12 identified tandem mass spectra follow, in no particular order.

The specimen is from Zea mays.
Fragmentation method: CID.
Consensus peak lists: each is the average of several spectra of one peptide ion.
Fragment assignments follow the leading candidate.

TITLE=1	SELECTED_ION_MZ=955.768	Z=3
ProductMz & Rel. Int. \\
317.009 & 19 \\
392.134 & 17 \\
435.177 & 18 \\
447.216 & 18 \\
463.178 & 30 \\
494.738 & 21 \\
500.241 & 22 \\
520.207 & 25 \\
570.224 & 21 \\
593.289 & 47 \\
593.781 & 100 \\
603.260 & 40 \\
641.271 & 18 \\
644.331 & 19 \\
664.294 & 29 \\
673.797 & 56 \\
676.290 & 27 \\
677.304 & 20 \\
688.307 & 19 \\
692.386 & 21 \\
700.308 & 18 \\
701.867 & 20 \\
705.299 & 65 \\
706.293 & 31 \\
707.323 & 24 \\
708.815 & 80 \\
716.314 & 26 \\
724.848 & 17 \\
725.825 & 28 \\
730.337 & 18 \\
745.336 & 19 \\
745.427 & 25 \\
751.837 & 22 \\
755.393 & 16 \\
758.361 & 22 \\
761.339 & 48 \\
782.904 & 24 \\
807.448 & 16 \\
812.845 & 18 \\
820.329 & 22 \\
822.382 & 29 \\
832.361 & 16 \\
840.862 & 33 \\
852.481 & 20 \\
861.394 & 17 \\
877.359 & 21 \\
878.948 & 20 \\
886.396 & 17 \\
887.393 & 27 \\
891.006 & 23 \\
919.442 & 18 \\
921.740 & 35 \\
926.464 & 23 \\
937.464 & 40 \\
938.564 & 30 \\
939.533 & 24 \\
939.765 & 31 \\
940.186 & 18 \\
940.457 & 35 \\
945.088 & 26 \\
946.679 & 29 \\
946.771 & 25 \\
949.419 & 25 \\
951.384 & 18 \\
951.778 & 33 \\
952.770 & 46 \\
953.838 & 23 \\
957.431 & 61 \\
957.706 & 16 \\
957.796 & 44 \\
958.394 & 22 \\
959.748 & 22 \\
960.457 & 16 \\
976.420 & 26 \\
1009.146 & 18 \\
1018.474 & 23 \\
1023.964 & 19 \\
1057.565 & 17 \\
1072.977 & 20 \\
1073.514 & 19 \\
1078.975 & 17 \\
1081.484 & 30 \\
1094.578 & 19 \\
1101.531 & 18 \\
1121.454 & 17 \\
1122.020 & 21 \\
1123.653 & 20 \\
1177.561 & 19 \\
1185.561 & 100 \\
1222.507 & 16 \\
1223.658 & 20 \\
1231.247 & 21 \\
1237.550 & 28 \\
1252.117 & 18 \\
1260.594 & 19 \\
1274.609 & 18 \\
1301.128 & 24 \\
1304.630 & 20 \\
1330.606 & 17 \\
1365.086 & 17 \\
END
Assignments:
m/z 1185.561: y10
m/z 593.289: y10(2+)
m/z 708.815: y12(2+)
m/z 758.361: y13(2+)
m/z 822.382: y14(2+)
m/z 1237.550: y22(2+)
m/z 392.134: b3
m/z 463.178: b4
m/z 705.299: b6
m/z 820.329: b7
m/z 877.359: b8
m/z 1222.507: b11
m/z 957.431: y8-H2O
m/z 958.394: y8-NH3
m/z 664.294: y11-H2O(2+)
m/z 700.308: y12-NH3(2+)
m/z 887.393: y15-NH3(2+)
m/z 435.177: a4
m/z 677.304: a6
m/z 447.216: int DFAL
m/z 641.271: int PLDDEA
m/z 644.331: int PTFQVA
m/z 706.293: b6 isotope
Top hit: EDFALEDGPTFQVAC(+57.02)PLDDEALQER
Estimated confidence: 90%
Explained intensity: 29% | Bonds covered: 9 of 24 | Order taken from the database: E1-F3, L5-E6, P9-F11, A14-C15, P16-R25

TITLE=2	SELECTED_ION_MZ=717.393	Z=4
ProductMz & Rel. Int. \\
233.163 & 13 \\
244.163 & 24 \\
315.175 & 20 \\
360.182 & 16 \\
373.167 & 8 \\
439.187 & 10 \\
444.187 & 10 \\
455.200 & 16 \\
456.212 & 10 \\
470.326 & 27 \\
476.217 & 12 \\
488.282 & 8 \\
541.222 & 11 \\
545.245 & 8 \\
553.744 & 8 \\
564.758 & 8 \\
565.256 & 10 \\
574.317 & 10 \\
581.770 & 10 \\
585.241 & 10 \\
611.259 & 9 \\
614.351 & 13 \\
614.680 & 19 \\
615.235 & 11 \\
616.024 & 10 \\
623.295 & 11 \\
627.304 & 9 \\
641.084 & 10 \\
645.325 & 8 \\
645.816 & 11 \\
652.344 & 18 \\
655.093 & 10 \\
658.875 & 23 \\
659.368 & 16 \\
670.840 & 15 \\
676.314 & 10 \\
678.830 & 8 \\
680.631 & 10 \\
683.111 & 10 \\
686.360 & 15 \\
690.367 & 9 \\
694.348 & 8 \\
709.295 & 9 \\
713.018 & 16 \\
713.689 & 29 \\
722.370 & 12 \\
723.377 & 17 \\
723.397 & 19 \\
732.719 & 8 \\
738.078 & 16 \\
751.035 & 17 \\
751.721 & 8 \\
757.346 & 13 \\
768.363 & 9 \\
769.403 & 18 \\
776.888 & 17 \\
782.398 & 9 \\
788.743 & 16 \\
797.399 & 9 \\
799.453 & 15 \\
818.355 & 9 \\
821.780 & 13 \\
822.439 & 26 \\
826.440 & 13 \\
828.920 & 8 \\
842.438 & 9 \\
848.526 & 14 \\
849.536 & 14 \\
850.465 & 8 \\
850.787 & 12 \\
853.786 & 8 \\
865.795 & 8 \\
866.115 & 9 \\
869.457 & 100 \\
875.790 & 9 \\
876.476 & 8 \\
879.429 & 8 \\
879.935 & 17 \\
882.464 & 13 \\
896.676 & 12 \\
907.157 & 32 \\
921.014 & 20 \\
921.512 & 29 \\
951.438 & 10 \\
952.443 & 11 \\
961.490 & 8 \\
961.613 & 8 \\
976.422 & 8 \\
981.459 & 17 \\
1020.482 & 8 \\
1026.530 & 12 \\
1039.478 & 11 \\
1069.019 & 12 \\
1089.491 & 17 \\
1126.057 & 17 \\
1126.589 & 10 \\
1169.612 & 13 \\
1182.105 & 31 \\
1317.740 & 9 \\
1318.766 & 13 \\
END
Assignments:
m/z 244.163: y2
m/z 470.326: y4
m/z 848.526: y8
m/z 961.613: y9
m/z 658.875: y12(2+)
m/z 921.014: y17(2+)
m/z 614.351: y17(3+)
m/z 738.078: y20(3+)
m/z 850.465: y23(3+)
m/z 869.457: y24(3+)
m/z 652.344: y24(4+)
m/z 907.157: y25(3+)
m/z 799.453: y15-NH3(2+)
m/z 879.935: b16-H2O(2+)
m/z 233.163: a2
m/z 614.680: y17(3+) isotope
m/z 659.368: y12(2+) isotope
m/z 849.536: y8 isotope
m/z 850.787: y23(3+) isotope
m/z 921.512: y17(2+) isotope
Top hit: FLGSSYGWKPEGIKPEEIGALHLIPK
Estimated confidence: 90%
Explained intensity: 32% | Bonds covered: 10 of 25 | Order taken from the database: S4-Y6, G7-K9, P10-K14, P15-E17, G19-H22, P25-K26

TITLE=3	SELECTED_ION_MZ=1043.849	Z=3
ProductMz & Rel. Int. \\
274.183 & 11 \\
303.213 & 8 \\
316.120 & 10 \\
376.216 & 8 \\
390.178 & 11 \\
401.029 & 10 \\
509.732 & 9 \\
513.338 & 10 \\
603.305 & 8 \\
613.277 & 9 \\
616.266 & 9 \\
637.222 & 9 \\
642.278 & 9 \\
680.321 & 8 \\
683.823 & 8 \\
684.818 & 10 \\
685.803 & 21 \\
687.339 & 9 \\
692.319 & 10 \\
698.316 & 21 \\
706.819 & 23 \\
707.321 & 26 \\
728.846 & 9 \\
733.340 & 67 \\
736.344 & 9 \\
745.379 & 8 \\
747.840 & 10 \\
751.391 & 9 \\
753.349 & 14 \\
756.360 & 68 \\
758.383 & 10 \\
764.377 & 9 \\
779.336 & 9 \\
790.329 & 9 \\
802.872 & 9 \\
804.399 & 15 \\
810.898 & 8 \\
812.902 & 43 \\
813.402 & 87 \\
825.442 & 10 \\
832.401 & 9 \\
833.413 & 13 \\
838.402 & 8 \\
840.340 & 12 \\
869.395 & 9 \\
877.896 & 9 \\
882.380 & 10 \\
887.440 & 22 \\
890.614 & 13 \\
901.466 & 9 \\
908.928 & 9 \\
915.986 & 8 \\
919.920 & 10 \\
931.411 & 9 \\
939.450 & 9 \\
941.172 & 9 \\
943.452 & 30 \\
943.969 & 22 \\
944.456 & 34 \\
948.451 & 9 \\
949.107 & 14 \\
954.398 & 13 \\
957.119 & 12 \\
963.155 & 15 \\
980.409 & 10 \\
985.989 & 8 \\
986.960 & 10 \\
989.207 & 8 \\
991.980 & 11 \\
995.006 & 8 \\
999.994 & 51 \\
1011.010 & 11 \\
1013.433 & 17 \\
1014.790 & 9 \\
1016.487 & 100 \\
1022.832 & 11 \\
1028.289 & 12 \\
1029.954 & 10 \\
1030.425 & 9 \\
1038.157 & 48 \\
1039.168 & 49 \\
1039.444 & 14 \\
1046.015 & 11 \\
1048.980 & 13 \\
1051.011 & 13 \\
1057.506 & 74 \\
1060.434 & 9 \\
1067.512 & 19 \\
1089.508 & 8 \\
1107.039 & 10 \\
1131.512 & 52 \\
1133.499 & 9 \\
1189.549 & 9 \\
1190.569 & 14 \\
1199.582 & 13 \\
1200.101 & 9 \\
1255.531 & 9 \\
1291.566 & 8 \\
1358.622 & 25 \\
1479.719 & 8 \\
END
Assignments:
m/z 274.183: y2
m/z 733.340: y6
m/z 832.401: y7
m/z 1016.487: y9
m/z 1131.512: y10
m/z 1358.622: y12
m/z 753.349: y13(2+)
m/z 995.006: y18(2+)
m/z 1013.433: b9
m/z 706.819: b13(2+)
m/z 756.360: b14(2+)
m/z 812.902: b15(2+)
m/z 943.452: b17(2+)
m/z 999.994: b18(2+)
m/z 1057.506: b19(2+)
m/z 985.989: y18-H2O(2+)
m/z 1107.039: y20-H2O(2+)
m/z 882.380: b8-NH3
m/z 698.316: b13-NH3(2+)
m/z 747.840: b14-NH3(2+)
m/z 804.399: b15-NH3(2+)
m/z 1048.980: b19-NH3(2+)
m/z 1190.569: b22-NH3(2+)
m/z 1038.157: p-NH3(3+)
m/z 707.321: b13(2+) isotope
m/z 943.969: b17(2+) isotope
m/z 944.456: b17(2+) 2nd isotope
Top hit: ENPSDKDLNQGTLVIFNLDPSVSNEEVR
Estimated confidence: 90%
Explained intensity: 49% | Bonds covered: 12 of 27 | Order taken from the database: E1-N9, G11-L13, P20-S21, S23-E26, V27-R28

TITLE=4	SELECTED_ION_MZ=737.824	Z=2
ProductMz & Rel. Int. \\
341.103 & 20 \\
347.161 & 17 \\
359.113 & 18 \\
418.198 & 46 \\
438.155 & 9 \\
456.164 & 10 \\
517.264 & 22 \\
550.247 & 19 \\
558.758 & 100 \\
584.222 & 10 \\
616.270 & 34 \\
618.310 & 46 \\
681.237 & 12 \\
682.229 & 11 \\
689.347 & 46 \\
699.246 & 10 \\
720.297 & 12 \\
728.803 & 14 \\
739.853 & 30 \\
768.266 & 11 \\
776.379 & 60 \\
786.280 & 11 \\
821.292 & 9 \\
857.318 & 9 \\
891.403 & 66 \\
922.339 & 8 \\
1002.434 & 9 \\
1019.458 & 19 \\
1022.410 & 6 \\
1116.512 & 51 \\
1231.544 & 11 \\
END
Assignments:
m/z 347.161: y3
m/z 418.198: y4
m/z 517.264: y5
m/z 618.310: y6
m/z 689.347: y7
m/z 776.379: y8
m/z 891.403: y9
m/z 1019.458: y10
m/z 1116.512: y11
m/z 558.758: y11(2+)
m/z 1231.544: y12
m/z 616.270: y12(2+)
m/z 359.113: b3
m/z 456.164: b4
m/z 584.222: b5
m/z 699.246: b6
m/z 786.280: b7
m/z 857.318: b8
m/z 1002.434: y10-NH3
m/z 550.247: y11-NH3(2+)
m/z 341.103: b3-H2O
m/z 438.155: b4-H2O
m/z 681.237: b6-H2O
m/z 768.266: b7-H2O
m/z 728.803: p-H2O(2+)
m/z 682.229: b6-H2O isotope
Top hit: ENDPQDSATVAGDR
Estimated confidence: 99%
Explained intensity: 91% | Bonds covered: 10 of 13 | Order taken from the database: E1-N2, G12-R14

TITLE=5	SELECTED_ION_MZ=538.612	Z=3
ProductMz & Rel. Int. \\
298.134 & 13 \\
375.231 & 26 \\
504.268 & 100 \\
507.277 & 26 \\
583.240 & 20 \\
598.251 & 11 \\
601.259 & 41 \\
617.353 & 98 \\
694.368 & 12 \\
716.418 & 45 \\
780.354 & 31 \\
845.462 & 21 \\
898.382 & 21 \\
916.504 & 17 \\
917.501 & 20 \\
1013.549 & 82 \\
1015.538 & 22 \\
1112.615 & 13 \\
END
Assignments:
m/z 375.231: y3
m/z 504.268: y4
m/z 617.353: y5
m/z 716.418: y6
m/z 845.462: y7
m/z 916.504: y8
m/z 1013.549: y9
m/z 507.277: y9(2+)
m/z 1112.615: y10
m/z 601.259: b6
m/z 898.382: b9
m/z 583.240: b6-H2O
m/z 298.134: int PAE
Top hit: GDMPTVPAEVIESIR
Estimated confidence: 99%
Explained intensity: 85% | Bonds covered: 8 of 14 | Order taken from the database: G1-T5, S13-R15

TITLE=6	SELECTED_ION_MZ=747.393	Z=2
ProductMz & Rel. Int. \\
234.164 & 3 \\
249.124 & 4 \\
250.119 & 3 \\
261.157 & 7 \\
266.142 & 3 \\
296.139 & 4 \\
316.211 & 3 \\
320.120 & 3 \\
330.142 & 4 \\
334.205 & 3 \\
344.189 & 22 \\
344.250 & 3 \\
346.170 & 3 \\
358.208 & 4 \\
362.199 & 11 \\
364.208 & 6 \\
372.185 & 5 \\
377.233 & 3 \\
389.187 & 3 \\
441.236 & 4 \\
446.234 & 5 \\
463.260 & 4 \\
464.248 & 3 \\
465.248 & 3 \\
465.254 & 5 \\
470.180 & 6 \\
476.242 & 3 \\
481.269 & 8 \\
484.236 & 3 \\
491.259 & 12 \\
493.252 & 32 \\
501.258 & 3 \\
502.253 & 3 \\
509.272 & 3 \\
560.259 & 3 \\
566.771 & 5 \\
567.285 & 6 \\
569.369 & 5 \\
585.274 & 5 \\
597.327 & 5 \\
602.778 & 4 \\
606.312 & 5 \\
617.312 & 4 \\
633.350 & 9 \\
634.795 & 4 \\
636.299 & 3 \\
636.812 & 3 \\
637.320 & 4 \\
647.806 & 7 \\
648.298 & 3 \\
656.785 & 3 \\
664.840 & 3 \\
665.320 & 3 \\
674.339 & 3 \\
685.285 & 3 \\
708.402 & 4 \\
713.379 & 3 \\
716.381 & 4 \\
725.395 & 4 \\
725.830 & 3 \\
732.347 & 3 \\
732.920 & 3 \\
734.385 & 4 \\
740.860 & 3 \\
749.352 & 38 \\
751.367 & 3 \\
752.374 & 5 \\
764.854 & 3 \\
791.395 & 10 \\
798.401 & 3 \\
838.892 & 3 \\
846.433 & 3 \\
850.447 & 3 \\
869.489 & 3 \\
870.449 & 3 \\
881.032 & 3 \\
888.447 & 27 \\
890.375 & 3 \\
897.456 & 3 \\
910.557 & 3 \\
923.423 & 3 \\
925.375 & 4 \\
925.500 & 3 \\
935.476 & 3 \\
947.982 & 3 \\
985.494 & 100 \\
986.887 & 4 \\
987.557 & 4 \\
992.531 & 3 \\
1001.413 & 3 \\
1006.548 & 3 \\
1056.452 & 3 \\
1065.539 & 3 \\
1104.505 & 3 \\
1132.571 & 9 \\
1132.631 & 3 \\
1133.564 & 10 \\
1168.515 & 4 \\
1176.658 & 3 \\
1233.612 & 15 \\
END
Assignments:
m/z 484.236: y4
m/z 597.327: y5
m/z 734.385: y6
m/z 791.395: y7
m/z 888.447: y8
m/z 985.494: y9
m/z 493.252: y9(2+)
m/z 1132.571: y10
m/z 566.771: y10(2+)
m/z 1233.612: y11
m/z 617.312: y11(2+)
m/z 261.157: b2
m/z 362.199: b3
m/z 509.272: b4
m/z 606.312: b5
m/z 897.456: b8
m/z 674.339: b12(2+)
m/z 716.381: y6-H2O
m/z 870.449: y8-H2O
m/z 664.840: y12-H2O(2+)
m/z 344.189: b3-H2O
m/z 491.259: b4-H2O
m/z 992.531: b9-H2O
m/z 665.320: b12-H2O(2+)
m/z 334.205: a3
m/z 481.269: a4
m/z 249.124: int TF
m/z 346.170: int TFP
m/z 389.187: int PPGH
m/z 1133.564: y10 isotope
Top hit: FITFPPGHLYSSK
Estimated confidence: 99%
Explained intensity: 54% | Bonds covered: 9 of 12 | Order taken from the database: F1-I2, Y10-S12

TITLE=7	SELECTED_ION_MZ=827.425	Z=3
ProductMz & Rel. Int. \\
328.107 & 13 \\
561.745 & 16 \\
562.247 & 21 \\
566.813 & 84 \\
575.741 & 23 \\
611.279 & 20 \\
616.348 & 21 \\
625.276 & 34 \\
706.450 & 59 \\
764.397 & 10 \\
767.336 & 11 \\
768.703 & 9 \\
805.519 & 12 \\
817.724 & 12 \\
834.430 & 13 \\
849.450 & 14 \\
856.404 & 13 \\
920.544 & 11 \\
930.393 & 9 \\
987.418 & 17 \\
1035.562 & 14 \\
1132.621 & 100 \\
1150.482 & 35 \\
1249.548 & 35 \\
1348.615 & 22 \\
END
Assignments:
m/z 706.450: y6
m/z 805.519: y7
m/z 920.544: y8
m/z 1035.562: y9
m/z 1132.621: y10
m/z 566.813: y10(2+)
m/z 616.348: y11(2+)
m/z 767.336: b7
m/z 930.393: b8
m/z 987.418: b9
m/z 1150.482: b10
m/z 575.741: b10(2+)
m/z 1249.548: b11
m/z 625.276: b11(2+)
m/z 1348.615: b12
m/z 328.107: int PDD
Top hit: GEVTGHWYGYVVPDDVPVLLHK
Estimated confidence: 90%
Explained intensity: 80% | Bonds covered: 10 of 21 | Order taken from the database: G1-W7, P17-K22

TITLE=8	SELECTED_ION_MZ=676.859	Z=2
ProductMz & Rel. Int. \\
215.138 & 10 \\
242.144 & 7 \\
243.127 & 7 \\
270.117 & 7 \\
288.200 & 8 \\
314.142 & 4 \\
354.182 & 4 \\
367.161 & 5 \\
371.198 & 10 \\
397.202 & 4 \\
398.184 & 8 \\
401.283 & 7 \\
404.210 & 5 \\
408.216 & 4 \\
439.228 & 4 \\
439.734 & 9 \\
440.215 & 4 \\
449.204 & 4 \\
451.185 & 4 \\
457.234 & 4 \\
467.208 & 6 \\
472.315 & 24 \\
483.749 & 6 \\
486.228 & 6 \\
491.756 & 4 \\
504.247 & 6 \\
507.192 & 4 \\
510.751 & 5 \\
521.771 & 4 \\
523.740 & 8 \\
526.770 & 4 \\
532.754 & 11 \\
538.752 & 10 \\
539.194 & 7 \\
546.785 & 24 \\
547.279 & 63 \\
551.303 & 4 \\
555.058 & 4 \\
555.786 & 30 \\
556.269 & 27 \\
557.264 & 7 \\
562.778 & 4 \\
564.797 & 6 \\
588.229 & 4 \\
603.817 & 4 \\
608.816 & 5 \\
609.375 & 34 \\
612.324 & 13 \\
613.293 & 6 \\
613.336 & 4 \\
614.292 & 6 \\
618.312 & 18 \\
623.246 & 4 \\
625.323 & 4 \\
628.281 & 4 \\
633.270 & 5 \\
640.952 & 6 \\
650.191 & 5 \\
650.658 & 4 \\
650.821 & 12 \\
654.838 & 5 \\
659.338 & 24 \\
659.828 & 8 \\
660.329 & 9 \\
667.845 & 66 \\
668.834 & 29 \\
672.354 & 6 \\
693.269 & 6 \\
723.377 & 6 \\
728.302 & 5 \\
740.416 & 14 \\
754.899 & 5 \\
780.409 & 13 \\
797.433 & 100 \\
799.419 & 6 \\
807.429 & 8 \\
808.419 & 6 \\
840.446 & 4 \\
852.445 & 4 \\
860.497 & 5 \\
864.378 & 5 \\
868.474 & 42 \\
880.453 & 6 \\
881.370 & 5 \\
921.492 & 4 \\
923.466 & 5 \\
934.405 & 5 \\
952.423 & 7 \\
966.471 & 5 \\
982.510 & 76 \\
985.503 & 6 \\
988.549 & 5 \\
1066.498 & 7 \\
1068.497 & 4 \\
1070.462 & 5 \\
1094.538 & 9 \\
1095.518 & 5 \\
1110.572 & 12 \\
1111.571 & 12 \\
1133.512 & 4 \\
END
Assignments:
m/z 288.200: y2
m/z 401.283: y3
m/z 472.315: y4
m/z 609.375: y5
m/z 740.416: y6
m/z 797.433: y7
m/z 868.474: y8
m/z 982.510: y9
m/z 491.756: y9(2+)
m/z 1110.572: y10
m/z 555.786: y10(2+)
m/z 612.324: y11(2+)
m/z 243.127: b2
m/z 371.198: b3
m/z 556.269: b5
m/z 613.293: b6
m/z 881.370: b8
m/z 952.423: b9
m/z 723.377: y6-NH3
m/z 780.409: y7-NH3
m/z 547.279: y10-NH3(2+)
m/z 603.817: y11-NH3(2+)
m/z 467.208: b4-H2O
m/z 864.378: b8-NH3
m/z 934.405: b9-H2O
m/z 215.138: a2
m/z 667.845: p-H2O(2+)
m/z 242.144: int IQ
m/z 314.142: int QNA
m/z 557.264: b5 isotope
m/z 1111.571: y10 isotope
Top hit: EIQNAGMHAILR
Estimated confidence: 99%
Explained intensity: 58% | Bonds covered: 10 of 11 | Order taken from the database: L11-R12

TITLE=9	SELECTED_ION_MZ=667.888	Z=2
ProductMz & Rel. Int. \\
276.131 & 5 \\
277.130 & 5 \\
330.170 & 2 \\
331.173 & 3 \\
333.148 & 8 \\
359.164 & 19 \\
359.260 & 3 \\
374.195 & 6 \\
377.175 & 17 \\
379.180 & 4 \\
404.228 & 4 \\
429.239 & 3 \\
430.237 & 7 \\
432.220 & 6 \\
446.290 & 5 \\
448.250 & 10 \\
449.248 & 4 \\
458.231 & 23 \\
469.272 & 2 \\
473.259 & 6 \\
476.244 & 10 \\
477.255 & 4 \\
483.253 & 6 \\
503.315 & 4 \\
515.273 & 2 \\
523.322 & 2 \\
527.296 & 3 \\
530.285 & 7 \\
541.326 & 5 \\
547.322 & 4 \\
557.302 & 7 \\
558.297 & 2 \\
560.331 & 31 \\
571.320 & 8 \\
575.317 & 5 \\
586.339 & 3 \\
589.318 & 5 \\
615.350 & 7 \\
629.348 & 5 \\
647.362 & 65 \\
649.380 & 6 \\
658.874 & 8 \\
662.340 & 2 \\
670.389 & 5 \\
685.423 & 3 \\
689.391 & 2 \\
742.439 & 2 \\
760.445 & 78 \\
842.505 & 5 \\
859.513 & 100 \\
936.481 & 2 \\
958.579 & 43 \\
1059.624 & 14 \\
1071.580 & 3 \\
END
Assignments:
m/z 359.260: y3
m/z 446.290: y4
m/z 503.315: y5
m/z 560.331: y6
m/z 647.362: y7
m/z 760.445: y8
m/z 859.513: y9
m/z 958.579: y10
m/z 1059.624: y11
m/z 276.131: b3
m/z 377.175: b4
m/z 476.244: b5
m/z 629.348: y7-H2O
m/z 742.439: y8-H2O
m/z 359.164: b4-H2O
m/z 458.231: b5-H2O
m/z 557.302: b6-H2O
m/z 670.389: b7-H2O
m/z 448.250: a5
m/z 658.874: p-H2O(2+)
m/z 449.248: a5 isotope
m/z 477.255: b5 isotope
m/z 558.297: b6-H2O isotope
Top hit: GAFTVVLSGGSLVK
Estimated confidence: 99%
Explained intensity: 77% | Bonds covered: 9 of 13 | Order taken from the database: G1-F3, L12-K14

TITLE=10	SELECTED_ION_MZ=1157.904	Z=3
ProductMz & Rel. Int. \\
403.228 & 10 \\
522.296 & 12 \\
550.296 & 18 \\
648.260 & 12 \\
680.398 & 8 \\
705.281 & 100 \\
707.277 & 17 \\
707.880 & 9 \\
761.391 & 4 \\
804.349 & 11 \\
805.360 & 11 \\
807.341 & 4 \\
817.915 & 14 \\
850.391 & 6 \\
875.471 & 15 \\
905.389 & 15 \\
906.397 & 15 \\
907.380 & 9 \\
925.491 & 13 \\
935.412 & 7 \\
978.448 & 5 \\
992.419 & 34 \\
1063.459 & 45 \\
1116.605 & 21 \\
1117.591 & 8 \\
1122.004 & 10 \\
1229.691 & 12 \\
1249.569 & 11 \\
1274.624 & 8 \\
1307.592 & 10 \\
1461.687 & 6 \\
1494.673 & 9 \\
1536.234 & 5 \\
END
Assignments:
m/z 648.260: y5
m/z 705.281: y6
m/z 804.349: y7
m/z 905.389: y8
m/z 992.419: y9
m/z 1063.459: y10
m/z 1249.569: y12
m/z 1494.673: y15
m/z 1122.004: y22(2+)
m/z 1461.687: y28(2+)
m/z 403.228: b4
m/z 550.296: b5
m/z 761.391: b7
m/z 1116.605: b10
m/z 1229.691: b11
m/z 522.296: a5
m/z 680.398: int PNIELI
m/z 805.360: y7 isotope
m/z 906.397: y8 isotope
m/z 1117.591: b10 isotope
Top hit: FAAIFPNIELIQGYGLTETSGSVASTVGPDEC(+57.02)K
Estimated confidence: 90%
Explained intensity: 75% | Bonds covered: 13 of 32 | Order taken from the database: F1-I4, P6-N7, I8-L10, Q12-E18, T19-G21, S22-V23, P29-K33

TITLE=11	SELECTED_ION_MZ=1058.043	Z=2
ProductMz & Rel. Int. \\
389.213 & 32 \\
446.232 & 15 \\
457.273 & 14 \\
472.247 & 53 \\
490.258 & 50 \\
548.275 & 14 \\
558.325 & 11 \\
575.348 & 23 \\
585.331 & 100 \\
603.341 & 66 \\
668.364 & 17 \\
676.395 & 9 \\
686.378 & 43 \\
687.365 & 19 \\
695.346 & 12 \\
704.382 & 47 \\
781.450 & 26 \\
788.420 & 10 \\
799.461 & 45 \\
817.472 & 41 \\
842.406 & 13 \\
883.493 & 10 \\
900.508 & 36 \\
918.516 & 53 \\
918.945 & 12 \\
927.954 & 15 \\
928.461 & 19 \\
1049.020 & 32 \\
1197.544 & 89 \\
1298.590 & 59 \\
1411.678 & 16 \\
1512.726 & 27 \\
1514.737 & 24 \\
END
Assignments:
m/z 548.275: y4
m/z 695.346: y5
m/z 842.406: y6
m/z 1197.544: y9
m/z 1298.590: y10
m/z 1411.678: y11
m/z 1512.726: y12
m/z 927.954: y15(2+)
m/z 389.213: b3
m/z 490.258: b4
m/z 603.341: b5
m/z 704.382: b6
m/z 817.472: b7
m/z 918.516: b8
m/z 918.945: y15-H2O(2+)
m/z 472.247: b4-H2O
m/z 585.331: b5-H2O
m/z 686.378: b6-H2O
m/z 687.365: b6-NH3
m/z 799.461: b7-H2O
m/z 900.508: b8-H2O
m/z 575.348: a5
m/z 676.395: a6
m/z 1049.020: p-H2O(2+)
m/z 928.461: y15(2+) isotope
Top hit: FLQTITLTPEEFFSQWK
Estimated confidence: 99%
Explained intensity: 88% | Bonds covered: 10 of 16 | Order taken from the database: F1-L2, P9-E11, S14-K17

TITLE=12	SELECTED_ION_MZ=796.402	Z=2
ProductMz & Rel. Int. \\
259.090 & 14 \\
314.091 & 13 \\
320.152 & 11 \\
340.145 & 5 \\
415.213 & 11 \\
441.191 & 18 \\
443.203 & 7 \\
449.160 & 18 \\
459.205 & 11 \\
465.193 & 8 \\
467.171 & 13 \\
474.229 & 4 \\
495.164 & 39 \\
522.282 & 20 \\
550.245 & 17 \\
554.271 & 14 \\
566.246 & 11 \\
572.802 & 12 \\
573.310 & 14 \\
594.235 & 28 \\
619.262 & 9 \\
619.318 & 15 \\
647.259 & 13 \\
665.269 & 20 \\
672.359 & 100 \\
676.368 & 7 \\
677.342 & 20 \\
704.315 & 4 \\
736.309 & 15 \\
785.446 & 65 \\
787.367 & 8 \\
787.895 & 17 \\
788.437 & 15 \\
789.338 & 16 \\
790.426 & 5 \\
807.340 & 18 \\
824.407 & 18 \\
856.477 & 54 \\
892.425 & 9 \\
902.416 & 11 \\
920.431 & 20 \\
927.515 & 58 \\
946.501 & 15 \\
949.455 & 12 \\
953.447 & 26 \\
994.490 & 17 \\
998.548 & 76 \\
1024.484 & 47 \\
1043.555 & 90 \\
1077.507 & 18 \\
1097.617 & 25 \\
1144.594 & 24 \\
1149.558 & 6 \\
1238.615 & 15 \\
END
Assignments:
m/z 672.359: y6
m/z 785.446: y7
m/z 856.477: y8
m/z 927.515: y9
m/z 998.548: y10
m/z 1097.617: y11
m/z 495.164: b4
m/z 594.235: b5
m/z 665.269: b6
m/z 736.309: b7
m/z 807.340: b8
m/z 920.431: b9
m/z 314.091: b3-H2O
m/z 647.259: b6-H2O
m/z 789.338: b8-H2O
m/z 902.416: b9-H2O
m/z 467.171: a4
m/z 566.246: a5
m/z 892.425: a9
m/z 465.193: int DSYV
Top hit: EDSYVAAALPASELR
Estimated confidence: 90%
Explained intensity: 52% | Bonds covered: 6 of 14 | Order taken from the database: E1-Y4, P10-R15